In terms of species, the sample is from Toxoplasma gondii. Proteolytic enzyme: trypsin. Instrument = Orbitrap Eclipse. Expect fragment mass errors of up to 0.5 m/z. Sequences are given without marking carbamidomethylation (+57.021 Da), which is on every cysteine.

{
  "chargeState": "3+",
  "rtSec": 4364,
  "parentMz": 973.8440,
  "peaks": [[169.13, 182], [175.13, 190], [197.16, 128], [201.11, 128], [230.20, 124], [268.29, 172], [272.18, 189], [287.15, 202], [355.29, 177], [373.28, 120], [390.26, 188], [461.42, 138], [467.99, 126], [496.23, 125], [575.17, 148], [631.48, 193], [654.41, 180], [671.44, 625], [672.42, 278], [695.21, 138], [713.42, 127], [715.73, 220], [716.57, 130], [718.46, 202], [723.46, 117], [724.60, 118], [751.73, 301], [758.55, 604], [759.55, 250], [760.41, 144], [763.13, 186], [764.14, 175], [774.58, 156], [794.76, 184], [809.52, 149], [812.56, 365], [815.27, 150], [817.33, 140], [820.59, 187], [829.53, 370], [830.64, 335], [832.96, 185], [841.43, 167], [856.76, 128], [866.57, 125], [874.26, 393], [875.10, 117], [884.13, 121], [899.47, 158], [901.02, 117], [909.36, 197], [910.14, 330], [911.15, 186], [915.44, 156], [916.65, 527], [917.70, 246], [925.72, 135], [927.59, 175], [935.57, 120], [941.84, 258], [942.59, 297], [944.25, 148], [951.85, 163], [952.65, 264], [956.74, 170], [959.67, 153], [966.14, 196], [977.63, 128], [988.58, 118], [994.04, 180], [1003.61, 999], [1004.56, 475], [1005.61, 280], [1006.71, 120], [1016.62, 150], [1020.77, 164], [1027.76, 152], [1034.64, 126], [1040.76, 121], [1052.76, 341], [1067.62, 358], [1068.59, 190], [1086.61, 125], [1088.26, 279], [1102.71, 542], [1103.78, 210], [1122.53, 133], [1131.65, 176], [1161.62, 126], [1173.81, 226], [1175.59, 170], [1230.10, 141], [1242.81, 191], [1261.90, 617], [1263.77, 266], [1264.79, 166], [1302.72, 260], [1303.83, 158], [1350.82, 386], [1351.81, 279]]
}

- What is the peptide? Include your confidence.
  SAASPLERPSAPVSPVAEAVSSASPLASQR
ID confidence: secure, 99%
Next best: none

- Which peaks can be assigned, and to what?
  175.13: y1
390.26: y3
461.42: y4
671.44: y6
758.55: y7
829.53: y8
916.65: y9
1003.61: y10
1102.71: y11
1302.72: y13
230.20: b3
812.56: b8
1067.62: b11
1263.77: b13
1350.82: b14
724.60: b15^2
809.52: b17^2
874.26: b18^2
373.28: y3-NH3
654.41: y6-NH3
1173.81: y12 or b25^2
672.42: y6 iso1
759.55: y7 iso1
917.70: y9 iso1
1004.56: y10 iso1
1068.59: b11 iso1
1103.78: y11 iso1
1264.79: b13 iso1
1303.83: y13 iso1
1351.81: b14 iso1

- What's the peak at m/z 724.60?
  The m/z 724.60 peak is b15^2, meaning the first 15 residues (SAASPLERPSAPVSP), charge 2+.